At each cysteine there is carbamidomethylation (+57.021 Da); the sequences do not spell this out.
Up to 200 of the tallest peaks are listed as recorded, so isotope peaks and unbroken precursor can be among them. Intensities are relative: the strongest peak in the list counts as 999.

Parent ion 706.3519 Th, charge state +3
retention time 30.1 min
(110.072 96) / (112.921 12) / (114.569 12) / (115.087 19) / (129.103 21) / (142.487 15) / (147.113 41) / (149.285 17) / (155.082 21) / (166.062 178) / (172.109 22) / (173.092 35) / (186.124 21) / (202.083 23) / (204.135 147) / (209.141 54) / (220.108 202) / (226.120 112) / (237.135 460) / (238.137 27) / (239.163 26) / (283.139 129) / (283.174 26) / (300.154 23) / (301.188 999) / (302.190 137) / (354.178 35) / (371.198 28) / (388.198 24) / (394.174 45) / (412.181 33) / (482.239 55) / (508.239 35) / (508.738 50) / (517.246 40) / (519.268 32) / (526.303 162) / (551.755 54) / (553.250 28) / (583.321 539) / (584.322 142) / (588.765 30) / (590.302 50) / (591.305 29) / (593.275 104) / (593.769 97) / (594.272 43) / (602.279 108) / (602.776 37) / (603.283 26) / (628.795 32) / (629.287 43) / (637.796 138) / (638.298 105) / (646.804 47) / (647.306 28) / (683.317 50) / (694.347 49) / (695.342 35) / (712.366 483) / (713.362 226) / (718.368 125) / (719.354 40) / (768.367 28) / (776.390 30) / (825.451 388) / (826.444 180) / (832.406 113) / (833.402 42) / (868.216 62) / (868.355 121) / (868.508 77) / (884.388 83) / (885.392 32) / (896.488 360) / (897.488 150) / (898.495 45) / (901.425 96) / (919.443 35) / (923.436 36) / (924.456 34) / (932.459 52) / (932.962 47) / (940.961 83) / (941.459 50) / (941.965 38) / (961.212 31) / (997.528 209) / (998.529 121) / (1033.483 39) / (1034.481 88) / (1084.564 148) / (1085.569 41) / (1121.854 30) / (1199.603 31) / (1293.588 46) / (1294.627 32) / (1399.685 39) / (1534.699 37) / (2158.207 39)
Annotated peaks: 147.113: y1 | 204.135: y2 | 301.188: y3 | 526.303: y5 | 583.321: y6 | 712.366: y7 | 825.451: y8 | 896.488: y9 | 997.528: y10 | 1084.564: y11 | 1399.685: y15 | 940.961: y21^2 | 237.135: b2 | 519.268: b6 | 590.302: b7 | 718.368: b8 | 388.198: b9^2 | 832.406: b10 | 919.443: b11 | 1033.483: b12 | 517.246: b12^2 | 646.804: b15^2 | 129.103: y1-18 | 186.124: y2-18 | 694.347: y7-18 | 695.342: y7-17 | 932.459: y21-17^2 | 901.425: b11-18 | 508.239: b12-18^2 | 508.738: b12-17^2 | 551.755: b13-18^2 | 602.279: b14-18^2 | 637.796: b15-18^2 | 209.141: a2 | 155.082: int(PG) | 173.092: int(TA) | 202.083: int(SN) | 226.120: int(PQ) | 283.139: int(GPQ) | 300.154: int(LEG) | 354.178: int(PGAGA) | 412.181: int(EGPQ) | 482.239: int(PGAGAQ) | 110.072: H immonium | 238.137: b2 isotope | 302.190: y3 isotope | 584.322: y6 isotope | 591.305: b7 isotope | 602.776: b14-18^2 isotope | 638.298: b15-18^2 isotope | 647.306: b15^2 isotope | 833.402: b10 isotope | 897.488: y9 isotope | 898.495: y9 2nd isotope | 932.962: y21-17^2 isotope | 941.459: y21^2 isotope | 941.965: y21^2 2nd isotope | 998.529: y10 isotope | 1085.569: y11 isotope
Match: VHPGAGAQGGSNSTALEGPQPGK
Confidence in the match: 0.99
PTMs: none; Molecular formula: C88H141N29O32; Monoisotopic mass: 2116.0297 Da; Error: +1.9 ppm; Matched intensity: 75%; Protein's organism: Homo sapiens; Neutral mass: 2116.034 Da; Order not shown by the fragments: V1-H2, P3-G6, P19-Q20

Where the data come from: The specimen is from Homo sapiens. Cleavage enzyme: trypsin. Which fragmentation method? HCD.